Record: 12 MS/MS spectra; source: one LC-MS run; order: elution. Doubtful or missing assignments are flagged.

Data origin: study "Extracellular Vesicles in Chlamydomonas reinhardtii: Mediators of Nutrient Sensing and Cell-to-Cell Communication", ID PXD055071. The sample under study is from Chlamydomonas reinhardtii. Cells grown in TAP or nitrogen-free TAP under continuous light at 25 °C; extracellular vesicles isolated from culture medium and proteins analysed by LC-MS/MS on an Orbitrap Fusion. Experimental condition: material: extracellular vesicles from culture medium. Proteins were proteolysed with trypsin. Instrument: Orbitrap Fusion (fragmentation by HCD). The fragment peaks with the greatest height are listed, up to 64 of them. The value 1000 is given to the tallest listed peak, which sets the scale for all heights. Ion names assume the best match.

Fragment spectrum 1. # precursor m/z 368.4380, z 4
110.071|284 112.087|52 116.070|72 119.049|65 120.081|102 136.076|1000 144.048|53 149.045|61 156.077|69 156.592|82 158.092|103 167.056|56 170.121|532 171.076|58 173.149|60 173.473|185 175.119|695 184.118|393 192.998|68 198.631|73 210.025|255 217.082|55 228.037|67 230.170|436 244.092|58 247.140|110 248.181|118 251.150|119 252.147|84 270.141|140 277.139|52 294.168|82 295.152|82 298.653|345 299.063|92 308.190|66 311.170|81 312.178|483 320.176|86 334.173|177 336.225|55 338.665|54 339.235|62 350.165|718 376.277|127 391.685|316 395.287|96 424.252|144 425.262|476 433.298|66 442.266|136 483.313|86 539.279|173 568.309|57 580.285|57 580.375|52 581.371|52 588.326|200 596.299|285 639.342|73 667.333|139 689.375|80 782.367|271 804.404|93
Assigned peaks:
- 175.12: y1 +R
- 312.18: y2 +H
- 156.59: y2^2+
- 425.26: y3 +L
- 588.33: y4 +Y
- 689.38: y5 +T
- 804.40: y6 +D
- 184.12: b1^2+ +(tmt)-H
- 424.25: b2 +G
- 539.28: b3 +N(deam)
- 270.14: b3^2+
- 596.30: b4 +G
- 298.65: b4^2+
- 667.33: b5 +A
- 334.17: b5^2+
- 782.37: b6 +D
- 391.69: b6^2+
- 580.29: b9^2+ +TYL
- 158.09: y1-NH3
- 294.17: y2-H2O
- 295.15: y2-NH3
- 339.24: a1
- 639.34: a5
- 217.08: internal-DT
- 244.09: internal-N(deam)GA
- 251.15: internal-LH
- 110.07: imm(H)
- 112.09: imm(R-NH3)
- 136.08: imm(Y)
- 230.17: tag ion
Candidate: (tmt)-HGN(deam)GADTYLHR
Est. probability: 99%
Modifications: a TMT 6/10/11-plex tag on the N-terminus and deamidation on N3
Order taken from the database: none

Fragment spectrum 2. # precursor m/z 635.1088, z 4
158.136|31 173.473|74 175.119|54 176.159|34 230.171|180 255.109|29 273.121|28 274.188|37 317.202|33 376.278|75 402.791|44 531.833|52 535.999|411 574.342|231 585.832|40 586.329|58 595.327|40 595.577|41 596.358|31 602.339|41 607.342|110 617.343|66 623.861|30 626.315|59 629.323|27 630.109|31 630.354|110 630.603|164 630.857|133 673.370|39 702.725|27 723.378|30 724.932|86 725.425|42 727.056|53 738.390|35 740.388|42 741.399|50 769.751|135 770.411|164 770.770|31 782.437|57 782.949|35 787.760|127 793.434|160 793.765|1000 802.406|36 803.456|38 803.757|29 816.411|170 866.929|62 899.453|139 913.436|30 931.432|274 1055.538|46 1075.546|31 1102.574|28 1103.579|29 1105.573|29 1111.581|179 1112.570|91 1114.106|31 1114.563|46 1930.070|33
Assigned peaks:
- 376.28: y1 +K(tmt)
- 402.79: y3^2+ +AK(tmt)
- 531.83: y5^2+ +EE
- 596.36: y6^2+ +E
- 536.00: y8^3+ +GK(tmt)
- 574.34: y9^3+ +D
- 702.73: y13^3+
- 317.20: b1 +(tmt)-S
- 816.41: b6
- 931.43: b7 +D
- 673.37: b9^2+ +GK(tmt)
- 802.41: b11^2+ +EE
- 866.93: b12^2+ +E
- 913.44: b7-H2O
- 630.35: prec-H2O^4+
- 630.60: prec-NH3^4+
- 230.17: tag ion
- 630.86: prec-NH3^4+ iso1
Candidate: (tmt)-SNAQADDGK(tmt)EEEAK(tmt)K(tmt) selected as M+1
Est. probability: 99%
Modifications: a TMT 6/10/11-plex tag on the N-terminus, a TMT 6/10/11-plex tag on K9, a TMT 6/10/11-plex tag on K14 and a TMT 6/10/11-plex tag on K15
Order taken from the database: A3-D6, G8-K9, A13-K14

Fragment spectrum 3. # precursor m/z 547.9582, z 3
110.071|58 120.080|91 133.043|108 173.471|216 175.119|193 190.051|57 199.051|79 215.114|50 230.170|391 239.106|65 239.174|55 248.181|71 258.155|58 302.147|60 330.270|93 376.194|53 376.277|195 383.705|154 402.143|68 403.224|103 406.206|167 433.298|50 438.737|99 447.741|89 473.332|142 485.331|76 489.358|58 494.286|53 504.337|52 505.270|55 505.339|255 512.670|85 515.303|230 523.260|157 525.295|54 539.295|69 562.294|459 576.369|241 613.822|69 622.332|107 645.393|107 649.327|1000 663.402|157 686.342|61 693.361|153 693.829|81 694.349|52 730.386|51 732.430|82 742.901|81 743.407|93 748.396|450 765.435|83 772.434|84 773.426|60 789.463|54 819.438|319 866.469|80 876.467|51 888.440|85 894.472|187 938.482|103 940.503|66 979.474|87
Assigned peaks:
- 175.12: y1 +R
- 406.21: y4 +SSG
- 505.27: y5 +V
- 562.29: y6 +G
- 649.33: y7 +S
- 748.40: y8 +V
- 819.44: y9 +A
- 979.47: y10 +C(cam)
- 505.34: b2 +K(tmt)F
- 576.37: b3 +A
- 663.40: b4 +S
- 894.47: b6 +C(cam)A
- 447.74: b6^2+
- 215.11: y2-NH3
- 302.15: y3-NH3
- 730.39: y8-H2O
- 645.39: b4-H2O
- 876.47: b6-H2O
- 438.74: b6-H2O^2+
- 330.27: a1
- 120.08: imm(F)
- 133.04: imm(C(cam))
- 230.17: tag ion
Candidate: K(tmt)FASC(cam)AVSGVSSGR
Est. probability: 95%
Modifications: a TMT 6/10/11-plex tag on K1 and carbamidomethylation on C5
Order taken from the database: K1-F2, S11-G13

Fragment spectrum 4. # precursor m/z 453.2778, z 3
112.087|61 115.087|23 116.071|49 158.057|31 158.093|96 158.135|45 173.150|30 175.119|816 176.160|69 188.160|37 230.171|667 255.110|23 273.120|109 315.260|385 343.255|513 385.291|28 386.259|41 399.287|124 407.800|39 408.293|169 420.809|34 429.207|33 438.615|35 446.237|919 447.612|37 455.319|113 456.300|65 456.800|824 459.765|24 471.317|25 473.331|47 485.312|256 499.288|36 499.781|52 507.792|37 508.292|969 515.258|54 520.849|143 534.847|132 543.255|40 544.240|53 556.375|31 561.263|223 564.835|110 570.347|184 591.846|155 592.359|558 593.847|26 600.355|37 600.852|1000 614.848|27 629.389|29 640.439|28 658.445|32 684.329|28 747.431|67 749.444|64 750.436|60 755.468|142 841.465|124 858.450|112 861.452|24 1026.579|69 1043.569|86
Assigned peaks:
- 175.12: y1 +R
- 446.24: y4 +GVD
- 561.26: y5 +N(deam)
- 459.77: y6^2+ +K(tmt)
- 508.29: y7^2+ +P
- 343.26: b1 +(tmt)-I
- 399.29: b3^2+ +PK(tmt)
- 456.80: b4^2+ +N(deam)
- 485.31: b5^2+ +G
- 534.85: b6^2+ +V
- 592.36: b7^2+ +D
- 158.09: y1-NH3
- 273.12: y2-NH3
- 429.21: y4-NH3
- 543.26: y5-H2O
- 544.24: y5-NH3
- 499.29: y7-H2O^2+
- 499.78: y7-NH3^2+
- 315.26: a1
- 455.32: internal-PK(tmt)
- 570.35: internal-PK(tmt)N(deam)
- 841.47: internal-PK(tmt)N(deam)GVD
- 112.09: imm(R-NH3)
- 230.17: tag ion
Candidate: (tmt)-IPK(tmt)N(deam)GVDR
Est. probability: 99%
Modifications: a TMT 6/10/11-plex tag on the N-terminus, a TMT 6/10/11-plex tag on K3 and deamidation on N4
Order taken from the database: none

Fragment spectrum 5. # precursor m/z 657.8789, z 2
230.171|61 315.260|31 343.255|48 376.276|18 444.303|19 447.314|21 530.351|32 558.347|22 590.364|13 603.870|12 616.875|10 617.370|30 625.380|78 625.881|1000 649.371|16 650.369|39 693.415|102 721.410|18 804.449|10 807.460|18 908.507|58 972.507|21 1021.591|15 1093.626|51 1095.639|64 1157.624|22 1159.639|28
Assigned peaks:
- 376.28: y1 +K(tmt)
- 447.31: y2 +A
- 972.51: y6
- 343.26: b1 +(tmt)-I
- 444.30: b2 +T
- 558.35: b3 +N
- 721.41: b4 +Y
- 807.46: y5-CH4SO
- 908.51: y6-CH4SO
- 804.45: b5-CH4SO
- 315.26: a1
- 530.35: a3
- 693.42: a4
- 625.88: prec-CH4SO^2+
- 649.37: prec-NH3^2+
- 230.17: tag ion
Candidate: (tmt)-ITNYM(ox)AK(tmt)
Est. probability: 90%
Modifications: a TMT 6/10/11-plex tag on the N-terminus, oxidation on M5 and a TMT 6/10/11-plex tag on K7
Order taken from the database: none

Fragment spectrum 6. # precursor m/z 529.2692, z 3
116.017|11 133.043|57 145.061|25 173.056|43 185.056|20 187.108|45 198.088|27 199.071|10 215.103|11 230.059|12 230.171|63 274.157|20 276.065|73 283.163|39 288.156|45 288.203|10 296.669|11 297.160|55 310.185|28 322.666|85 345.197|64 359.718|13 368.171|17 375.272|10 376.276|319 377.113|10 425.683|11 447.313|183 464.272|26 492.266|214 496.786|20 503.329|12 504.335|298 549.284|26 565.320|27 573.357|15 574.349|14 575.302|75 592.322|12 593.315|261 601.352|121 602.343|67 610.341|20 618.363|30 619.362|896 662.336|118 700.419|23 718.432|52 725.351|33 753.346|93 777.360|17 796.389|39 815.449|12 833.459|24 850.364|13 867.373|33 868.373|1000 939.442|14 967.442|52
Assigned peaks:
- 376.28: y1 +K(tmt)
- 447.31: y2 +A
- 504.34: y3 +G
- 619.36: y4 +N(deam)
- 310.19: y4^2+
- 718.43: y5 +V
- 359.72: y5^2+
- 833.46: y6 +D
- 345.20: b1 +(tmt)-D
- 492.27: b2 +F
- 593.32: b3 +T
- 753.35: b4 +C(cam)
- 868.37: b5 +D
- 967.44: b6 +V
- 601.35: y4-H2O
- 815.45: y6-H2O
- 575.30: b3-H2O
- 850.36: b5-H2O
- 464.27: a2
- 565.32: a3
- 725.35: a4
- 939.44: a6
- 145.06: internal-N(deam)G-CO
- 173.06: internal-N(deam)G
- 187.11: internal-DV-CO
- 215.10: internal-DV
- 276.07: internal-C(cam)D
- 377.11: internal-TC(cam)D
- 133.04: imm(C(cam))
- 230.17: tag ion
Candidate: (tmt)-DFTC(cam)DVN(deam)GAK(tmt)
Est. probability: 99%
Modifications: a TMT 6/10/11-plex tag on the N-terminus, carbamidomethylation on C4, deamidation on N7 and a TMT 6/10/11-plex tag on K10
Order taken from the database: none

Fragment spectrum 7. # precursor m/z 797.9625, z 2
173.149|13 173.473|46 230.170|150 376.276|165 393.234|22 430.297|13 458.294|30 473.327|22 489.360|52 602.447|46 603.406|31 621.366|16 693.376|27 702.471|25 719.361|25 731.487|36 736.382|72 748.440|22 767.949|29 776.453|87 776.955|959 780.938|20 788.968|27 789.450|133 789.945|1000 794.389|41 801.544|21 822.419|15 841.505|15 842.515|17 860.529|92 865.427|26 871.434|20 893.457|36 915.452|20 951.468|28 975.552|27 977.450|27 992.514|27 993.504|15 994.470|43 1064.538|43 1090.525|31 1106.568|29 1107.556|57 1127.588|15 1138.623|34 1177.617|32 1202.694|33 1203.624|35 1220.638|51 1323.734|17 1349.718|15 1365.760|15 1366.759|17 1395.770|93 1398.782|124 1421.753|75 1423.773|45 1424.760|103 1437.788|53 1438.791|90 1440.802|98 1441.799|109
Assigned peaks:
- 376.28: y1 +K(tmt)
- 489.36: y2 +L
- 603.41: y3 +N
- 702.47: y4 +V
- 801.54: y5 +V
- 1202.69: y9
- 393.23: b1 +(tmt)-Y
- 794.39: b5
- 893.46: b6 +V
- 1106.57: b8 +VN
- 789.45: prec-NH3^2+
- 230.17: tag ion
Candidate: (tmt)-YSGQEVVNLK(tmt)
Est. probability: 85%
Modifications: a TMT 6/10/11-plex tag on the N-terminus and a TMT 6/10/11-plex tag on K10
Peptide ends: one end was not made by the enzyme
Order taken from the database: S2-E5

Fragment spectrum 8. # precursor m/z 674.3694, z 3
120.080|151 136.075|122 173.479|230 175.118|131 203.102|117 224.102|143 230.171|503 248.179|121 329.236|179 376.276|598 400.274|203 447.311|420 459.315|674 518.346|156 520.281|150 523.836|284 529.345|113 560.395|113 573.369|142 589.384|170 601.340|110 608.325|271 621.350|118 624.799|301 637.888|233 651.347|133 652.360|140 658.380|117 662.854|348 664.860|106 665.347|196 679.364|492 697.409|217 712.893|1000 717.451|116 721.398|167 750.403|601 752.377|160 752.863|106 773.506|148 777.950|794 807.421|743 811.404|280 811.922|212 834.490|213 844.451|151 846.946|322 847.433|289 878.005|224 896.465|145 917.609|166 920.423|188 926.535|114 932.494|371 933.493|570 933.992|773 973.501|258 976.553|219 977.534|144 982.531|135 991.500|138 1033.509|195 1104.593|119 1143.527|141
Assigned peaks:
- 376.28: y1 +K(tmt)
- 447.31: y2 +A
- 518.35: y3 +A
- 589.38: y4 +A
- 773.51: y6 +AI
- 520.28: y8^2+ +ED(na)
- 662.85: y11^2+ +LGD
- 811.40: y14^2+ +PAE
- 846.95: y15^2+ +A
- 329.24: b1 +(tmt)-V
- 400.27: b2 +A
- 697.41: b5 +PAE
- 982.53: b8 +LGD
- 230.17: tag ion
Candidate: (tmt)-VAPAELGDEDAIAAAK(tmt) with a sodium ion in place of a proton (+21.982 Da); the site is not settled
Est. probability: 90%

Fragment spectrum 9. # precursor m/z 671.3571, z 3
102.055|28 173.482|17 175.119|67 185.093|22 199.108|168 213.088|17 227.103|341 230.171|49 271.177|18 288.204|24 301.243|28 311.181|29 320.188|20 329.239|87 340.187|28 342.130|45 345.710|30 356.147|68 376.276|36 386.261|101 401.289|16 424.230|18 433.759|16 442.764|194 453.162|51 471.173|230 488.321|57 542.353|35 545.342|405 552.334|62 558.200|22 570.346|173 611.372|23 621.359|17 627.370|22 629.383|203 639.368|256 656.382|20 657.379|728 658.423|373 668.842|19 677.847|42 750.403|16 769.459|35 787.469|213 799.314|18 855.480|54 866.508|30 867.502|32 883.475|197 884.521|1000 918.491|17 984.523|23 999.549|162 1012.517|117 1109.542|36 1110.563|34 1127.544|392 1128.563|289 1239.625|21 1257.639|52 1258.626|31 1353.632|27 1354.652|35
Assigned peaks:
- 175.12: y1 +R
- 288.20: y2 +L
- 401.29: y3 +I
- 488.32: y4 +S
- 545.34: y5 +G
- 658.42: y6 +I
- 787.47: y7 +E
- 884.52: y8 +P
- 442.76: y8^2+
- 999.55: y9 +D
- 1257.64: y11 +EE
- 677.85: y12^2+ +P
- 329.24: b1 +(tmt)-V
- 386.26: b2 +G
- 570.35: b4 +PS
- 657.38: b5 +S
- 883.48: b7 +PE
- 1012.52: b8 +E
- 1127.54: b9 +D
- 1353.63: b11 +PE
- 271.18: y2-NH3
- 769.46: y7-H2O
- 866.51: y8-H2O
- 867.50: y8-NH3
- 433.76: y8-H2O^2+
- 1239.63: y11-H2O
- 668.84: y12-H2O^2+
- 552.33: b4-H2O
- 639.37: b5-H2O
- 1109.54: b9-H2O
- 301.24: a1
- 542.35: a4
- 629.38: a5
- 855.48: a7
- 984.52: a8
- 185.09: internal-PS
- 199.11: internal-PE-CO
- 213.09: internal-DP
- 227.10: internal-PE
- 340.19: internal-PEI
- 342.13: internal-EDP
- 356.15: internal-PEE
- 471.17: internal-PEED
- 102.06: imm(E)
- 230.17: tag ion
Candidate: (tmt)-VGPSSPEEDPEIGSILR selected as M+1
Est. probability: 99%
Modifications: a TMT 6/10/11-plex tag on the N-terminus
Order taken from the database: P3-S4

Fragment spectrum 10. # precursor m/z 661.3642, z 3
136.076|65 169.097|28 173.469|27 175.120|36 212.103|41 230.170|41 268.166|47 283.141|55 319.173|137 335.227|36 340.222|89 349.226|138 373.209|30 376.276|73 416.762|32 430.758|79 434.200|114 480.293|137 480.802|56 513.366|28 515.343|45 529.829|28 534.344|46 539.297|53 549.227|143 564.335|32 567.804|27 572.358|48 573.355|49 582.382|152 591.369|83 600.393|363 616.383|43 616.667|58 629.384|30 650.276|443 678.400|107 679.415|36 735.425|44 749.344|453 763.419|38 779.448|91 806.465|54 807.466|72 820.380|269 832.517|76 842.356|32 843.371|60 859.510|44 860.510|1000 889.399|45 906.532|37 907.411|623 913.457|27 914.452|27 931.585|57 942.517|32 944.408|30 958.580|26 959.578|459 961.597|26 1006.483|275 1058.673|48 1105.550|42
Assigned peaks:
- 175.12: y1 +R
- 319.17: y3 +SG
- 434.20: y4 +D
- 549.23: y5 +D
- 650.28: y6 +T
- 749.34: y7 +V
- 820.38: y8 +A
- 907.41: y9 +S
- 1006.48: y10 +V
- 1105.55: y11 +V
- 889.40: y9-H2O
- 136.08: imm(Y)
- 230.17: tag ion
Candidate: (tmt)-LIGTPYVVSAVTDDSGR selected as M+3
Est. probability: 99%
Modifications: a TMT 6/10/11-plex tag on the N-terminus
Order taken from the database: L1-Y6, S15-G16

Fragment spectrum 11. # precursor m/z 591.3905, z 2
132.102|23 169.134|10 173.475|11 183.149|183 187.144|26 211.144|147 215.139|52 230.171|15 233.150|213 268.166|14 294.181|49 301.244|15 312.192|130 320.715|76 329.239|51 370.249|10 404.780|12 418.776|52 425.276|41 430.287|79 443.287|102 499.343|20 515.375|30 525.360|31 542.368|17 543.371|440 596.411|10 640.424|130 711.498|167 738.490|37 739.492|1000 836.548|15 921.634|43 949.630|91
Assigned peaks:
- 132.10: y1 +L
- 233.15: y2 +T
- 443.29: y4 +PI
- 329.24: b1 +(tmt)-V
- 430.29: b2 +T
- 543.37: b3 +L
- 640.42: b4 +P
- 739.49: b5 +V
- 836.55: b6 +P
- 949.63: b7 +I
- 215.14: y2-H2O
- 425.28: y4-H2O
- 525.36: b3-H2O
- 301.24: a1
- 515.38: a3
- 711.50: a5
- 921.63: a7
- 183.15: internal-LP-CO
- 211.14: internal-LP
- 294.18: internal-PVP
- 312.19: internal-TLP
- 230.17: tag ion
Candidate: (tmt)-VTLPVPITL
Est. probability: 99%
Modifications: a TMT 6/10/11-plex tag on the N-terminus
Peptide ends: one end was not made by the enzyme
Order taken from the database: none

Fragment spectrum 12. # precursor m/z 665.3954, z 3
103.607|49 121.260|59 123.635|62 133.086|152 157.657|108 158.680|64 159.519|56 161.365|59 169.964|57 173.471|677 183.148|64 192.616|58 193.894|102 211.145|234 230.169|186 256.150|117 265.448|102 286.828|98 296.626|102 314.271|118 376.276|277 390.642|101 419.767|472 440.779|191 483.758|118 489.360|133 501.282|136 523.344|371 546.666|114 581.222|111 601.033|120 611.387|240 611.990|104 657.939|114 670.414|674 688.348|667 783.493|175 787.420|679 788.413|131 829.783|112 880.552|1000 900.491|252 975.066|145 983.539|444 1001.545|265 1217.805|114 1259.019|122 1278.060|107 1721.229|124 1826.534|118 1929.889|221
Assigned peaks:
- 376.28: y1 +K(tmt)
- 523.34: y2 +F
- 670.41: y3 +F
- 783.49: y4 +I
- 880.55: y5 +P
- 440.78: y5^2+
- 688.35: b5
- 787.42: b6 +V
- 900.49: b7 +L
- 1001.55: b8 +T
- 983.54: b8-H2O
- 183.15: internal-LP-CO
- 211.15: internal-LP
- 230.17: tag ion
Candidate: (tmt)-AGTNN(deam)VLTLPIFFK(tmt)
Est. probability: 60%
Other possibilities: (tmt)-AGTN(deam)NVLTLPIFFK(tmt) - 35%
The site of the modification is ambiguous.